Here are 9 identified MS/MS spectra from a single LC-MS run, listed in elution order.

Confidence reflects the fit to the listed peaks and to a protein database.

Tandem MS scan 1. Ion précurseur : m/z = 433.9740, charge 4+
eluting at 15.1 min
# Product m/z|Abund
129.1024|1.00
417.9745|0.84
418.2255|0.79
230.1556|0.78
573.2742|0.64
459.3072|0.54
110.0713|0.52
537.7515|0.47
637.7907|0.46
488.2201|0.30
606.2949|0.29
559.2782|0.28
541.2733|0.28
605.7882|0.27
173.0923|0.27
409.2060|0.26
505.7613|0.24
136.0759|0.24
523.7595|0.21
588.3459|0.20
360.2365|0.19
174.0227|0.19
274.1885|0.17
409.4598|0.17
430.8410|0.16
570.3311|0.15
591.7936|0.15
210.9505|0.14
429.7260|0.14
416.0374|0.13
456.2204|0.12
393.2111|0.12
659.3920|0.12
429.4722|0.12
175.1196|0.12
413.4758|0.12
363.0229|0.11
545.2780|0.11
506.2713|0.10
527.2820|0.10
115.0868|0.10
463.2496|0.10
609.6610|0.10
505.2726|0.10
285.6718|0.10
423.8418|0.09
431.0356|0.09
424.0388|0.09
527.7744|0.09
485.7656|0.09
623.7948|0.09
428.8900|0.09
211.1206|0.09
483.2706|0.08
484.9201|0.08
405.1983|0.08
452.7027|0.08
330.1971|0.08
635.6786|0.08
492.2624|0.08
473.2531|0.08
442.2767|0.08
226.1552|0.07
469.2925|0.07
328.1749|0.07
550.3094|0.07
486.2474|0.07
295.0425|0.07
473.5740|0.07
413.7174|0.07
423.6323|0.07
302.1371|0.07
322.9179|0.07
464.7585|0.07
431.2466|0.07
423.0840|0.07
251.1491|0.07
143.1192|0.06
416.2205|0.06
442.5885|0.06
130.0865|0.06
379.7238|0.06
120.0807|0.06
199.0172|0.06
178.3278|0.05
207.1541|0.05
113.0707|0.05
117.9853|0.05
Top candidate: AREEM(ox)DRAVAEGKRV [very likely, 90%]
Peaks accounted for:
- 211.1206: b2-17
- 230.1556: y4^2
- 274.1885: y2
- 285.6718: y5-18^2
- 302.1371: b7^3
- 330.1971: y6^2
- 379.7238: y7^2
- 417.9745: prec-64^4
- 418.2255: prec-64^4+i
- 429.4722: prec-18^4
- 429.7260: prec-17^4
- 442.2767: y4-17
- 452.7027: b7^2
- 459.3072: y4
- 488.2201: b8^2
- 537.7515: b9^2
- 570.3311: y5-18
- 573.2742: b10^2
- 588.3459: y5
- 637.7907: b11^2
- 659.3920: y6

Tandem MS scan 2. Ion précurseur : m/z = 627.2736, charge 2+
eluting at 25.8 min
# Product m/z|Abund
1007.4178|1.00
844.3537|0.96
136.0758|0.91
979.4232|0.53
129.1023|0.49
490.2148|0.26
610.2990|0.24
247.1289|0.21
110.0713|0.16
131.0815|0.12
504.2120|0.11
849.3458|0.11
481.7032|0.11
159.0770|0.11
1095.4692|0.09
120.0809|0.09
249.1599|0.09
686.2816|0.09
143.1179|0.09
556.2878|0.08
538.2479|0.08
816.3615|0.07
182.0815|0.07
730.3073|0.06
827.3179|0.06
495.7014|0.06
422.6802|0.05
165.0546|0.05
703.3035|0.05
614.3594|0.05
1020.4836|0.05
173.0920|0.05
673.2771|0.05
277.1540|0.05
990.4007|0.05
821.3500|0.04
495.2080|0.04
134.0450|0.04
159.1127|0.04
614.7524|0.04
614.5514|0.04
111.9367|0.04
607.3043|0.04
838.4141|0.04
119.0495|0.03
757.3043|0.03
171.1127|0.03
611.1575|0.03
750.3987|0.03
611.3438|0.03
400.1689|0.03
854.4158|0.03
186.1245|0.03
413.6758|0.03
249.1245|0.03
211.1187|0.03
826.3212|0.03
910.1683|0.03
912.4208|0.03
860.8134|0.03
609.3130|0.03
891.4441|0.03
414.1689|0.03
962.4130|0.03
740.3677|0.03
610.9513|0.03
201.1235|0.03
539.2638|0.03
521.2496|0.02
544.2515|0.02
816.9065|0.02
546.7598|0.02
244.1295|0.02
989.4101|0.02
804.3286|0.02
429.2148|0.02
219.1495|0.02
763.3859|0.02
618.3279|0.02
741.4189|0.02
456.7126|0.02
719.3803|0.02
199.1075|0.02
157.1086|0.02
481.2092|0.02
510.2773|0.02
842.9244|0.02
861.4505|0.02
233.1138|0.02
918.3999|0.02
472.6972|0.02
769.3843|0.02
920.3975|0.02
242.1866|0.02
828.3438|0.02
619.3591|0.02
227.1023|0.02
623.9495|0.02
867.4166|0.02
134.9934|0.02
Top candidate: SAGGRDEGNYLD [near certain, 99%]
Peaks accounted for:
- 131.0815: a2
- 134.0450: y1
- 136.0758: immonium Y
- 159.0770: b2
- 247.1289: y2
- 249.1599: YL-28 internal
- 277.1540: YL internal
- 413.6758: b9-18^2
- 414.1689: b9-17^2
- 422.6802: b9^2
- 429.2148: b5
- 495.2080: b10-18^2
- 495.7014: b10-17^2
- 504.2120: b10^2
- 544.2515: b6
- 730.3073: b8
- 816.3615: a9
- 844.3537: b9
- 979.4232: a10
- 989.4101: b10-18
- 1007.4178: b10
- 1095.4692: y10

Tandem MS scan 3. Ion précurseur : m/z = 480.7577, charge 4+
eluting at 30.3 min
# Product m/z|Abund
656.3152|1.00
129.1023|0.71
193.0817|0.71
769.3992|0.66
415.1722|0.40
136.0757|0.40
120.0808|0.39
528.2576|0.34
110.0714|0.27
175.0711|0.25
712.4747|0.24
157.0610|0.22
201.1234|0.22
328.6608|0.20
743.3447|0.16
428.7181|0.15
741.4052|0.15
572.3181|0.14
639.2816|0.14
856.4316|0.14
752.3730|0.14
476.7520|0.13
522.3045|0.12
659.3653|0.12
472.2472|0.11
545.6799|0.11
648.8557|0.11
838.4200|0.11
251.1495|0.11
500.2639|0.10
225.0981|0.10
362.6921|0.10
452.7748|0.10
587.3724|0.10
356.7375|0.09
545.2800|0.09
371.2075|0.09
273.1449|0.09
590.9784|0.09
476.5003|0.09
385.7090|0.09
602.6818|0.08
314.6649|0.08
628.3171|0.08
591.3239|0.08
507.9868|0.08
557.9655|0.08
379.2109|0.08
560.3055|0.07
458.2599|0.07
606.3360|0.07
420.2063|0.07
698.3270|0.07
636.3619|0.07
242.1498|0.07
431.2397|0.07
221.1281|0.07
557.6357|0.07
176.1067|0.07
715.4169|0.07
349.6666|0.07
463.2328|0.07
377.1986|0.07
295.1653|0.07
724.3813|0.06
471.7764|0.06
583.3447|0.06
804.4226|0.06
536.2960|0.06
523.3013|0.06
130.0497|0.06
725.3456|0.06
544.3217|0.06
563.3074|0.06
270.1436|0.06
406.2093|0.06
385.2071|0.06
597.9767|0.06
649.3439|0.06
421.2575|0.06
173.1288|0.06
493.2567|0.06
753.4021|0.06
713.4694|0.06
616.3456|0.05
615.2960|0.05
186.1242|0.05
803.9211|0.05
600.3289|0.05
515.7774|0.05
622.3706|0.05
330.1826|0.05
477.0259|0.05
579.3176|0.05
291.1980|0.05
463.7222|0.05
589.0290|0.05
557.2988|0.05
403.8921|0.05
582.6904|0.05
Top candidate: KNADGYKLDKQHTFRV [near certain, 99%]
Peaks accounted for:
- 110.0714: immonium H
- 120.0808: immonium F
- 136.0757: immonium Y
- 330.1826: y5^2
- 385.2071: y6-18^2
- 421.2575: y3
- 458.2599: y7^2
- 476.5003: prec-17^4
- 476.7520: prec-17^4+i
- 515.7774: y8^2
- 522.3045: y4
- 563.3074: y9-18^2
- 572.3181: y9^2
- 597.9767: y15^3
- 636.3619: y10^2
- 659.3653: y5
- 769.3992: y6-18
- 803.9211: y13^2
- 804.4226: y13^2+i

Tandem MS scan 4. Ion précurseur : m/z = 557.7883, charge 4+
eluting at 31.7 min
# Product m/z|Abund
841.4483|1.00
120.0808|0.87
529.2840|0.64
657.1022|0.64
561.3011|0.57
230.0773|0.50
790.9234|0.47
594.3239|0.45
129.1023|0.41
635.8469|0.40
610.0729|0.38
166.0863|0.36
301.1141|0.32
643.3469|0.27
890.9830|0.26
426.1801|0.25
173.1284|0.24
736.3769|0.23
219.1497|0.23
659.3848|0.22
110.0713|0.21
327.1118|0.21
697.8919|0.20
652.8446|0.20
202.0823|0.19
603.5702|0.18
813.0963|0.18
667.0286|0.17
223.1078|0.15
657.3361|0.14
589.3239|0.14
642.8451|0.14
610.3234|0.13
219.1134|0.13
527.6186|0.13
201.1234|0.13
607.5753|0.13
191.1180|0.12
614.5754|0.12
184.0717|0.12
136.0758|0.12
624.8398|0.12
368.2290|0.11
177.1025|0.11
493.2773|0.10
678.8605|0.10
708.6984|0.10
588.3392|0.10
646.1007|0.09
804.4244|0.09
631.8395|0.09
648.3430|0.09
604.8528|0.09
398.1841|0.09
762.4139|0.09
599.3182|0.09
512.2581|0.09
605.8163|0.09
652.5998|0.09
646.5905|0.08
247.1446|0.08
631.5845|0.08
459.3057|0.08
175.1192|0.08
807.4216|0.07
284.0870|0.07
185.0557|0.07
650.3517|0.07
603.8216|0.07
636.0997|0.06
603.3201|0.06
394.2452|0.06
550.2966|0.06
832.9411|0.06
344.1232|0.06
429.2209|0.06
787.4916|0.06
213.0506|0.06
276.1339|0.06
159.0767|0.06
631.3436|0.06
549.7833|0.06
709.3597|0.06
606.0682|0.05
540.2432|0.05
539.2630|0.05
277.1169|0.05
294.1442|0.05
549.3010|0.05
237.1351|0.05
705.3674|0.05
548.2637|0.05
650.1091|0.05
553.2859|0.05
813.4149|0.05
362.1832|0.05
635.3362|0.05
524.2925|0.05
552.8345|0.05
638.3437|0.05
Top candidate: NDAFVTGEWGRAHKAEGKVR [near certain, 99%]
Peaks accounted for:
- 110.0713: immonium H
- 120.0808: immonium F
- 159.0767: TG internal
- 173.1284: VT-28 internal
- 175.1192: y1
- 191.1180: AF-28 internal
- 201.1234: VT internal
- 202.0823: a2
- 213.0506: b2-17
- 219.1134: AF internal
- 219.1497: FV-28 internal
- 230.0773: b2
- 247.1446: FV internal
- 284.0870: b3-17
- 301.1141: b3
- 394.2452: y7^2
- 459.3057: y4
- 527.6186: y14^3
- 553.2859: prec-18^4
- 561.3011: y15^3
- 594.3239: y16^3
- 604.8528: y11^2
- 643.3469: y17^3
- 659.3848: y6
- 667.0286: y18^3
- 697.8919: y12^2
- 705.3674: y19^3
- 762.4139: y13^2
- 790.9234: y14^2
- 832.9411: y15-17^2
- 841.4483: y15^2
- 890.9830: y16^2

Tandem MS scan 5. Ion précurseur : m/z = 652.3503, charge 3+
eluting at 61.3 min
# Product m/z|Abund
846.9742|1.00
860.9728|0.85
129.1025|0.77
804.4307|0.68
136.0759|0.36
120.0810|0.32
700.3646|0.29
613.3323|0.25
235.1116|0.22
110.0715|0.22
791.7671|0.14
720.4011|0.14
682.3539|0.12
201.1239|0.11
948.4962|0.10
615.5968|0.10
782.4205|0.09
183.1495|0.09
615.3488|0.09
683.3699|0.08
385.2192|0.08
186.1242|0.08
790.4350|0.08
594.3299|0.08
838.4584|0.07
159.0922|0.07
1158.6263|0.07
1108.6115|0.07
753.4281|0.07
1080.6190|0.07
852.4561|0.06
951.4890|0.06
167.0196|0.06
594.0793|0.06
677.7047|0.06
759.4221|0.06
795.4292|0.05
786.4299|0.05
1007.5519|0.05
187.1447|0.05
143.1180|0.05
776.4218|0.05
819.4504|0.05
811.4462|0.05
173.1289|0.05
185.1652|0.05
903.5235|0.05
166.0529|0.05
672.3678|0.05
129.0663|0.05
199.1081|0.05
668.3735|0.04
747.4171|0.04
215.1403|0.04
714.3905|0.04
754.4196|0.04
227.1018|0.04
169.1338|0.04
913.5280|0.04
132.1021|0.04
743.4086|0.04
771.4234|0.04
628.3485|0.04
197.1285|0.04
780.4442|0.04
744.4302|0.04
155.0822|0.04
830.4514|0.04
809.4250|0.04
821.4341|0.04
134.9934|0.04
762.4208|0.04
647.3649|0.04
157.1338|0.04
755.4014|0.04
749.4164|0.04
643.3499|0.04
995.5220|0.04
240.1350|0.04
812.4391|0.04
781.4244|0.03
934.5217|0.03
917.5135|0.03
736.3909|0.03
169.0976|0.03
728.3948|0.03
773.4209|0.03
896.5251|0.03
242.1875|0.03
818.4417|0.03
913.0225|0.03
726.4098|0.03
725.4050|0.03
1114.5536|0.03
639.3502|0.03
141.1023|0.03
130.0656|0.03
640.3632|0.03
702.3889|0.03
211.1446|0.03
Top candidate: RLDIDSPPITARNTGIIC [near certain, 99%]
Peaks accounted for:
- 235.1116: y2
- 385.2192: b3
- 613.3323: b5
- 628.3485: y12^2
- 668.3735: b12^2
- 672.3678: a6
- 682.3539: b6-18
- 700.3646: b6
- 795.4292: b15-18^2
- 804.4307: b15^2
- 852.4561: b16-17^2
- 860.9728: b16^2
- 917.5135: b17^2
- 948.4962: y9
- 1007.5519: b9
- 1108.6115: b10
- 1158.6263: y11

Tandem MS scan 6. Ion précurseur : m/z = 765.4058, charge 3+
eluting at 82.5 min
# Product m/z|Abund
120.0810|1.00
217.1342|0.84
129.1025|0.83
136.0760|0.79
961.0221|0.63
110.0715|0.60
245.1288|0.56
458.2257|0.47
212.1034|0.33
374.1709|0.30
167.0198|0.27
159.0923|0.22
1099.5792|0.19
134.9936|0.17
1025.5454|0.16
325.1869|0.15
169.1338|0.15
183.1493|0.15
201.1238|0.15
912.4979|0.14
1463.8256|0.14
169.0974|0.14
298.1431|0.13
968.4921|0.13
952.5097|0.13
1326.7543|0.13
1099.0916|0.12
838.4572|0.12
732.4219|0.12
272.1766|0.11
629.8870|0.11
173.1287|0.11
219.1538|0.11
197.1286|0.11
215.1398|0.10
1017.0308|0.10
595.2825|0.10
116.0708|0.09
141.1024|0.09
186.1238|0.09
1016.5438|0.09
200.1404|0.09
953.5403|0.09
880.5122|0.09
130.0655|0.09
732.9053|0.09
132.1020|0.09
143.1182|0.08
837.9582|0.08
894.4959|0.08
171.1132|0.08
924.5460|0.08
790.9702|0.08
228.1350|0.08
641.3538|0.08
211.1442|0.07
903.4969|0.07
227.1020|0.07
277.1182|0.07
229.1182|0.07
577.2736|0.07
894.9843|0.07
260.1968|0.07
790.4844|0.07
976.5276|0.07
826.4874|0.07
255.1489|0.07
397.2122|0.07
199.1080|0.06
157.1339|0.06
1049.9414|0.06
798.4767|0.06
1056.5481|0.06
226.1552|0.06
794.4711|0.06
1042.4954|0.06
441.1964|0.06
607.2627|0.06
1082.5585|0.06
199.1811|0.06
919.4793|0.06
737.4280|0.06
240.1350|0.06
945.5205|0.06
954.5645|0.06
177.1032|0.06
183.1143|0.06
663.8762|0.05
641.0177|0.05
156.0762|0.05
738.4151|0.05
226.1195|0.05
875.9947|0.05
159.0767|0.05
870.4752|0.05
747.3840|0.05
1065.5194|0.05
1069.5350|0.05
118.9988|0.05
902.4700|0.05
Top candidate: PFEPPQIRFLTPIYHPNID [very likely, 90%]
Peaks accounted for:
- 110.0715: immonium H
- 120.0810: immonium F
- 136.0760: immonium Y
- 171.1132: TP-28 internal
- 183.1493: PI-28 internal
- 197.1286: LT-18 internal
- 199.1080: TP internal
- 200.1404: NI-28 internal
- 211.1442: PI internal
- 212.1034: PN internal
- 215.1398: LT internal
- 217.1342: a2
- 226.1195: PQ internal
- 227.1020: EP internal
- 228.1350: NI internal
- 229.1182: y2-18
- 245.1288: b2
- 277.1182: FE internal
- 298.1431: y5^2
- 325.1869: PNI internal
- 374.1709: b3
- 441.1964: y4-17
- 458.2257: y4
- 577.2736: y5-18
- 595.2825: y5
- 641.0177: y16^3
- 641.3538: y16^3+i
- 663.8762: b11^2
- 903.4969: y15-18^2
- 912.4979: y15^2
- 952.5097: y16-17^2
- 961.0221: y16^2
- 968.4921: y8
- 1016.5438: y17-18^2
- 1017.0308: y17-17^2
- 1025.5454: y17^2
- 1069.5350: y9
- 1099.0916: y18^2

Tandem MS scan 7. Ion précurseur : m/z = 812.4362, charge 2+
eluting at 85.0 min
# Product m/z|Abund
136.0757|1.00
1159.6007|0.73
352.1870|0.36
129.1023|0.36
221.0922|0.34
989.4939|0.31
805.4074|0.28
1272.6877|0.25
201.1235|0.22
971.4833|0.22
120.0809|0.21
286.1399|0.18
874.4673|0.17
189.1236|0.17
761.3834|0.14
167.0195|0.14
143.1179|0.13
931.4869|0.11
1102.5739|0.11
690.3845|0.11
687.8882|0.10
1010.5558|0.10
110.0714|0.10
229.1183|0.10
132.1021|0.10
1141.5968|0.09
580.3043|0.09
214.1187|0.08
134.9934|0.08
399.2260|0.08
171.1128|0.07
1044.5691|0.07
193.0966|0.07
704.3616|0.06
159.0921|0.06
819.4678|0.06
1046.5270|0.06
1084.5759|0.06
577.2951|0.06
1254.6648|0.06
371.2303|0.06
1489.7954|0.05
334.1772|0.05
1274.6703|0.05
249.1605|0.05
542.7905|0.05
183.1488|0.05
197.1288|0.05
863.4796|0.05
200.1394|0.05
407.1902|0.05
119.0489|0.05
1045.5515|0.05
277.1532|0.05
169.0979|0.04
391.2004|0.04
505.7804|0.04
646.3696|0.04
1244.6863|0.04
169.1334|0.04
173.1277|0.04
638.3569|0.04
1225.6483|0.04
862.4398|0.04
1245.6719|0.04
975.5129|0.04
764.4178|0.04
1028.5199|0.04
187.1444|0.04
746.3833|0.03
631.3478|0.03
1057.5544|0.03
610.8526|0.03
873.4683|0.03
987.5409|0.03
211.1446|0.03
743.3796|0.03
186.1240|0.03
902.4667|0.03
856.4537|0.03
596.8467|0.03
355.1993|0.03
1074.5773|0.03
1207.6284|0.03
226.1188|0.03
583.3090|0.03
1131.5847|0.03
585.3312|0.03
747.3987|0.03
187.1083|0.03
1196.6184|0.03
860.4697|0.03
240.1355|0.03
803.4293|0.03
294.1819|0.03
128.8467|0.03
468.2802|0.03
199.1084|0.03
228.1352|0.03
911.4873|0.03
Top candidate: DLGIKYDPSIGIYGL [near certain, 99%]
Peaks accounted for:
- 132.1021: y1
- 136.0757: immonium Y
- 171.1128: y2-18
- 189.1236: y2
- 193.0966: YG-28 internal
- 201.1235: a2
- 221.0922: YG internal
- 229.1183: b2
- 249.1605: IY-28 internal
- 277.1532: IY internal
- 286.1399: b3
- 334.1772: y3-18
- 352.1870: y3
- 355.1993: PSIG internal
- 371.2303: a4
- 391.2004: GIYG internal
- 399.2260: b4
- 407.1902: KYD internal
- 468.2802: PSIGI internal
- 542.7905: b10-18^2
- 580.3043: b11^2
- 631.3478: PSIGIY internal
- 690.3845: b6
- 803.4293: prec-18^2
- 805.4074: b7
- 819.4678: y8
- 874.4673: a8
- 902.4667: b8
- 971.4833: b9-18
- 989.4939: b9
- 1074.5773: a10
- 1084.5759: b10-18
- 1102.5739: b10
- 1141.5968: b11-18
- 1159.6007: b11
- 1207.6284: y11-18
- 1225.6483: y11
- 1244.6863: a12
- 1254.6648: b12-18
- 1272.6877: b12

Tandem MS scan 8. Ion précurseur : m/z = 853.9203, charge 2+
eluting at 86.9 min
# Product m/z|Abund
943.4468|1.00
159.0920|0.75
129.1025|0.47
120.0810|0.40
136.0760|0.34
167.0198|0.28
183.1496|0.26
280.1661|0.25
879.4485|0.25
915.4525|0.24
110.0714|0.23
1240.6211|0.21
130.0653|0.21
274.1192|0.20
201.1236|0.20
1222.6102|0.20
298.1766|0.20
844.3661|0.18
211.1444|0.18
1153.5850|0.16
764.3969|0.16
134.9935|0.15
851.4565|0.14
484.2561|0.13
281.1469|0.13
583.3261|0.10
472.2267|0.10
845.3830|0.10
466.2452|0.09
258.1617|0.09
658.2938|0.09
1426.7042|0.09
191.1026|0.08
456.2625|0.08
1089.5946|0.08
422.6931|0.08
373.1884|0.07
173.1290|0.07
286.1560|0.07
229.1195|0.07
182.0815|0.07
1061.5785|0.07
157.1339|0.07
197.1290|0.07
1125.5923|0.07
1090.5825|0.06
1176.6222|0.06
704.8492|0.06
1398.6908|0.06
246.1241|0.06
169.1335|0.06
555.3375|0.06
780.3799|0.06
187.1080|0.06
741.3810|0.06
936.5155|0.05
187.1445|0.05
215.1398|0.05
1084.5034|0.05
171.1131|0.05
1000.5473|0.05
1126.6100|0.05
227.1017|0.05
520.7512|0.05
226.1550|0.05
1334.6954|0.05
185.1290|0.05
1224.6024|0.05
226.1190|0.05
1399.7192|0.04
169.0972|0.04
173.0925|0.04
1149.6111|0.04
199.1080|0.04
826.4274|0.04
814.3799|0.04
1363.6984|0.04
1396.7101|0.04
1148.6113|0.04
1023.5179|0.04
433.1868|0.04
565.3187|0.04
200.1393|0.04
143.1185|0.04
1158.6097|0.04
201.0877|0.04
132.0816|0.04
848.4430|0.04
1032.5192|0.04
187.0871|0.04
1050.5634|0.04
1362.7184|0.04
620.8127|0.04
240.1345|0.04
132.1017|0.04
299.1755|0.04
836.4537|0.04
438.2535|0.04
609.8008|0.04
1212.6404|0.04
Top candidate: RM(ox)EPQWVPISWVY [near certain, 99%]
Peaks accounted for:
- 136.0760: immonium Y
- 159.0920: immonium W
- 182.0815: y1
- 280.1661: PIS-18 internal
- 281.1469: y2
- 298.1766: PIS internal
- 373.1884: SWV internal
- 422.6931: b6^2
- 433.1868: b3
- 472.2267: b7^2
- 484.2561: PISW internal
- 520.7512: b8^2
- 583.3261: PISWV internal
- 620.8127: b10^2
- 658.2938: b5
- 704.8492: b11-18^2
- 764.3969: y6
- 780.3799: b6-64
- 844.3661: b6
- 879.4485: b7-64
- 915.4525: a7
- 943.4468: b7
- 1125.5923: a9
- 1153.5850: b9
- 1176.6222: b10-64
- 1222.6102: b10-18
- 1240.6211: b10
- 1426.7042: b11

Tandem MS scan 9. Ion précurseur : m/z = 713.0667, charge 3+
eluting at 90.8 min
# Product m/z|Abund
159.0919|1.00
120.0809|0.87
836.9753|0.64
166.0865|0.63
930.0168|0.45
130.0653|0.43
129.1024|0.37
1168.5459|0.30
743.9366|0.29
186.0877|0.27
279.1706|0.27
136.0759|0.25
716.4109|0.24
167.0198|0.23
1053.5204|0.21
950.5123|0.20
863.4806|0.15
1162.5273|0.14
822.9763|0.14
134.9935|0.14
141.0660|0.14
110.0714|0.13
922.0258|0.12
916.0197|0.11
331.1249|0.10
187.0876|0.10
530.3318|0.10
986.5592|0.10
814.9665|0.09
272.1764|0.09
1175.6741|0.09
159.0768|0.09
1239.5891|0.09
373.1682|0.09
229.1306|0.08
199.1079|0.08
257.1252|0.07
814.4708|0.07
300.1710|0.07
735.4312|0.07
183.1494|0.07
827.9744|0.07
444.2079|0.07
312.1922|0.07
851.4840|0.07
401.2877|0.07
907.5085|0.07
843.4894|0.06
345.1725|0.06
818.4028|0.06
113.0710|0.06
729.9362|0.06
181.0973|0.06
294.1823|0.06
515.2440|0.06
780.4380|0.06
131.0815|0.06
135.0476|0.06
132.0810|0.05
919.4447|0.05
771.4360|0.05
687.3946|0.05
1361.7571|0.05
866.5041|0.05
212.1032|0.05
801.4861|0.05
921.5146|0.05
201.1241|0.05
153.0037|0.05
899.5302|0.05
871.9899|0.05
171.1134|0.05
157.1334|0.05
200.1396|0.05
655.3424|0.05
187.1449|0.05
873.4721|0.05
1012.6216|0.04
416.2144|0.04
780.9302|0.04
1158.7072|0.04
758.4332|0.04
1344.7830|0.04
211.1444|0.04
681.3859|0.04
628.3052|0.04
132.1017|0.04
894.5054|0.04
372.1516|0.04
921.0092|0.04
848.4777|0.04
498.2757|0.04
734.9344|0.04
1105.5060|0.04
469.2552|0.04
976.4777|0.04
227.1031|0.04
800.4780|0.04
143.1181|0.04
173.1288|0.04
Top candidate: ASGDLAKKKIYPTIWWLF [near certain, 99%]
Peaks accounted for:
- 120.0809: immonium F
- 131.0815: a2
- 136.0759: immonium Y
- 141.0660: b2-18
- 159.0768: b2
- 159.0919: immonium W
- 166.0865: y1
- 171.1134: PT-28 internal
- 181.0973: PT-18 internal
- 199.1079: PT internal
- 200.1396: AK internal
- 272.1764: IW-28 internal
- 279.1706: y2
- 294.1823: PTI-18 internal
- 300.1710: IW internal
- 312.1922: PTI internal
- 331.1249: b4
- 345.1725: WW-28 internal
- 373.1682: WW internal
- 416.2144: a5
- 444.2079: b5
- 515.2440: b6
- 687.3946: b13^2
- 734.9344: b14-18^2
- 743.9366: b14^2
- 771.4360: b8
- 827.9744: b15-18^2
- 836.9753: b15^2
- 899.5302: b9
- 921.0092: b16-18^2
- 921.5146: b16-18^2+i
- 930.0168: b16^2
- 986.5592: b17^2
- 1012.6216: b10
- 1175.6741: b11
Probably mixed in: GGAADCSFWERLL, charge 2, m/z 712.84; its peaks: y1 132.1017, b3 186.0877, b4 257.1252, b5 372.1516, y3 401.2877, y4 530.3318, y5 716.4109, y6 863.4806, y7 950.5123, y8 1053.5204, y9 1168.5459, y10 1239.5891

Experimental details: The study covers Escherichia coli and Homo sapiens. Conditions of this sample: strain: A549; material: cells. Note that the peptides were measured with no protease digestion. Acquired on Orbitrap Exploris 480 with HCD.